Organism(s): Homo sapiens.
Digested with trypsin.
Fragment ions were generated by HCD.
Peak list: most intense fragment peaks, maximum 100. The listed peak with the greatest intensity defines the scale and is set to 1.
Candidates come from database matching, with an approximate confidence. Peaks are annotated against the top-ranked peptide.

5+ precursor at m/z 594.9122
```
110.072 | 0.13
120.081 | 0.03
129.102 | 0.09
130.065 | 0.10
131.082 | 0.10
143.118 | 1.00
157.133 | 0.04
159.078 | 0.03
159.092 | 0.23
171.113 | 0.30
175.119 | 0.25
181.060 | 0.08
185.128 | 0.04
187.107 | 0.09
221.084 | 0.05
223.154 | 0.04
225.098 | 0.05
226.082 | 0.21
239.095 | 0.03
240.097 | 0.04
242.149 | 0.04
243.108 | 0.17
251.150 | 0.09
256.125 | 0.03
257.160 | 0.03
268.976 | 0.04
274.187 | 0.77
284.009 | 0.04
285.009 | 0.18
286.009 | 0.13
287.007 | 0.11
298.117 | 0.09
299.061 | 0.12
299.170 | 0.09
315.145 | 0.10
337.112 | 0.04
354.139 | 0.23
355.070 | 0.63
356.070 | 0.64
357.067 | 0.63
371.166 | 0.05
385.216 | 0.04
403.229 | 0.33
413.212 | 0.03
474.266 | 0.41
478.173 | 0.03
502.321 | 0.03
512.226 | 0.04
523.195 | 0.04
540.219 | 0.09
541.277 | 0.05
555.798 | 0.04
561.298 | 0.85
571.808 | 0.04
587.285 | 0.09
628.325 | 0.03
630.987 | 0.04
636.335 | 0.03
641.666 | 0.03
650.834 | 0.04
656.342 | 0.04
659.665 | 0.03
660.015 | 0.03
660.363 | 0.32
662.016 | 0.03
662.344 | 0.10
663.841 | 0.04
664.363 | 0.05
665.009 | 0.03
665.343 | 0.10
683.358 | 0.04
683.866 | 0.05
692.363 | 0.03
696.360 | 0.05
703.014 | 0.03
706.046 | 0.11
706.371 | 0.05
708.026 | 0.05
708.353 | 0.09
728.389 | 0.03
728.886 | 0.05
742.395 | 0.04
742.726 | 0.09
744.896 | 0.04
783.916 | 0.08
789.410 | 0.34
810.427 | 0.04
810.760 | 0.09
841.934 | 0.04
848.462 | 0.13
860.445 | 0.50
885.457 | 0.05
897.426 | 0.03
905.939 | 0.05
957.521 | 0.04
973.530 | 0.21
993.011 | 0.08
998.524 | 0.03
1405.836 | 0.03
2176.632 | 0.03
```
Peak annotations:
y1	175.119
y2	274.187
y3	403.229
y4	474.266
y5	561.298
y6	660.363
y7	789.410
y8	860.445
y9	973.530
y10++	555.798
y13++	744.896
y20+++	810.427
b2	171.113
b3	299.170
b4	413.212
b5	541.277
y2-NH3	257.160
y3-H2O	385.216
y17-NH3++	993.011
a2	143.118
int(LA-CO)	157.133
int(LA)	185.128
int(VS)	187.107
int(HL-CO)	223.154
int(QL)	242.149
int(QN)	243.108
int(HL)	251.150
int(QW)	315.145
int(QNQ)	371.166
immonium H	110.072
immonium W	159.092
y20+++ iso1	810.760
Ranking:
1) AVQNQWQLQQEKHLQHLAEVSAEVR as its M+1 isotope (prob. 0.90)
Modifications: none; Formula: C129H205N41O40; Calculated mass: 2968.5268 Da; Share of listed intensity explained: 54%; Cleavages seen: 15 of 24; Protein: Outer kinetochore KNL1 complex subunit ZWINT (ZWINT, O95229); Protein positions: 151-175; Protein's organism: Homo sapiens; Observed mass: 2969.525 Da (M+1 peak)